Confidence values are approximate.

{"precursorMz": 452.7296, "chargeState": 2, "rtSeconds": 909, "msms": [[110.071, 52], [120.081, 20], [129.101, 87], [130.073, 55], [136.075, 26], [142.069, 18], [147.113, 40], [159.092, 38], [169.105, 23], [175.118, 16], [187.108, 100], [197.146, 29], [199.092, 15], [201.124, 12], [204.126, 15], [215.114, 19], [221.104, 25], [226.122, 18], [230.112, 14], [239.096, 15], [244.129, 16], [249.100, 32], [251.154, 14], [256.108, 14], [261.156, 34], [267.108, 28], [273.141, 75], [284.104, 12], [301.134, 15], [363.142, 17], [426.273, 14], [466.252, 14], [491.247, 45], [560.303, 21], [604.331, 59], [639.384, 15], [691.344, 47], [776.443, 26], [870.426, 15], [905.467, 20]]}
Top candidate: NWLTENK, 98%
Monoisotopic mass: 903.4450 Da
Fragment annotation:
147.113,y1
261.156,y2
491.247,y4
604.331,y5
301.134,b2
244.129,y2-NH3
284.104,b2-NH3
159.092,imm W

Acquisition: Protein digestion was performed with trypsin.